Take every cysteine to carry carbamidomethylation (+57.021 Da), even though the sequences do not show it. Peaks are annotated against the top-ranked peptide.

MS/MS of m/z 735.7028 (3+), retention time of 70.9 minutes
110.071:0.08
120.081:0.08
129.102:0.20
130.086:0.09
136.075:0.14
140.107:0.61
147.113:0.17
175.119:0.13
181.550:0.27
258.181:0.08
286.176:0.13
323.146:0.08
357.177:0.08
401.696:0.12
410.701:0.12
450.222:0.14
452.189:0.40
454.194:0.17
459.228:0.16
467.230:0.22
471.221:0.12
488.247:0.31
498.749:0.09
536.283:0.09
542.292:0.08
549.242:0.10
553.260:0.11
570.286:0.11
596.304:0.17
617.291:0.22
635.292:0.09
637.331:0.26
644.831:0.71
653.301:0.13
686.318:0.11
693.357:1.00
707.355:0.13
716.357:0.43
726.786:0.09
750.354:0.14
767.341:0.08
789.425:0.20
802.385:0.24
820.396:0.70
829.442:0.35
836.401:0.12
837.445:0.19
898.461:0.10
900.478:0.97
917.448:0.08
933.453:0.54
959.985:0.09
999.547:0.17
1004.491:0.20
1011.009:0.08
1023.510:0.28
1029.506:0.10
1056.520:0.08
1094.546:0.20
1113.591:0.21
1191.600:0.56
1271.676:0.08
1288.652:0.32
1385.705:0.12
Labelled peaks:
mz,ion
147.113,y1
536.283,y6
637.331,y7
837.445,y9
1023.510,y11
1094.546,y12
1191.600,y13
596.304,y13++
1288.652,y14
644.831,y14++
1385.705,y15
693.357,y15++
323.146,b3
452.189,b4
549.242,b5
820.396,b7
410.701,b7++
917.448,b8
459.228,b8++
129.102,y1-H2O
130.086,y1-NH3
802.385,b7-H2O
401.696,b7-H2O++
450.222,b8-H2O++
498.749,b9-H2O++
553.260,int PPAGET
110.071,imm H
120.081,imm F
Peptide: GQHEPSK(+56.03)PPPAGETVTGGFGAK
Reliability: 90%
Modified residues: propionylation on K7 | Chemical formula: C97H149N27O32 | Theoretical neutral mass: 2204.0862 Da | Error: +0.2 ppm | Matched intensity: 49% | Backbone bonds with an ion: 12 of 21 | Organism: Homo sapiens | Precursor neutral mass: 2204.087 Da | Order taken from the database: G1-H3, S6-K7, G12-E13, T14-V15, G17-A21

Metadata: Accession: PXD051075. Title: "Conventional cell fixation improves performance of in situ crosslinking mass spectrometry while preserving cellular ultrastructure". The study covers Escherichia coli and Homo sapiens. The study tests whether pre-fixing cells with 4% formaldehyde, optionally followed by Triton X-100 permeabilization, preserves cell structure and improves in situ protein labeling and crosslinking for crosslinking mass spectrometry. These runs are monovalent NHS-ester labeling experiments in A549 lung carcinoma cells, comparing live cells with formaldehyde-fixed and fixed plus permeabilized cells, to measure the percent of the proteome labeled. Protease used: trypsin. The instrument in this experiment was Orbitrap Eclipse; ions were fragmented by HCD.